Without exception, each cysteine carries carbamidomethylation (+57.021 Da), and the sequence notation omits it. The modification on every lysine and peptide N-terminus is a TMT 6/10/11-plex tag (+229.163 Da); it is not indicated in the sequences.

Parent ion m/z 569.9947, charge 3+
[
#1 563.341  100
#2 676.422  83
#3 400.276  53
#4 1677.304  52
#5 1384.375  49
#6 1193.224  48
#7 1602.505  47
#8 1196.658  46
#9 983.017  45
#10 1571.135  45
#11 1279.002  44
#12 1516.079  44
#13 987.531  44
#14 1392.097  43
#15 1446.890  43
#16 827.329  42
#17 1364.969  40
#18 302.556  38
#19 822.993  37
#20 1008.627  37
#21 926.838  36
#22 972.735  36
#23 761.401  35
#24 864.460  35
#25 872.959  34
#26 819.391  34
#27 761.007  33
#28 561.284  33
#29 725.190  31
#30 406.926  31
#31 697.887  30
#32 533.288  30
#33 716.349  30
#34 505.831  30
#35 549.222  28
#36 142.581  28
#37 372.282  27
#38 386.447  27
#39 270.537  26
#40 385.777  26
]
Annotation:
561.284	y_5+
761.401	y_7+ +SI
400.276	b_2+ +GL
563.341	b_3+ +Y
676.422	b_4+ +L
372.282	a_2+
Peptide: GLYLLSASIMASPR
Certainty: 0.90
Competing matches: -
Molecular formula: C74[13C]4H131N18[15N]O21S
Calculated monoisotopic mass: 1706.9592 Da
Precursor error: +1.8 ppm
Share of listed intensity explained: 21%
Backbone bonds with an ion: 5 of 13
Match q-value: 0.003

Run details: The sample was sourced from Mytilus galloprovincialis. Experimental condition: run type: fraction series; material: hemocytes; tmt mix: 5 control and 5 Vibrio splendidus infected pools; fraction: high pH fraction 8. Enzyme: trypsin. The instrument was LTQ Orbitrap Elite.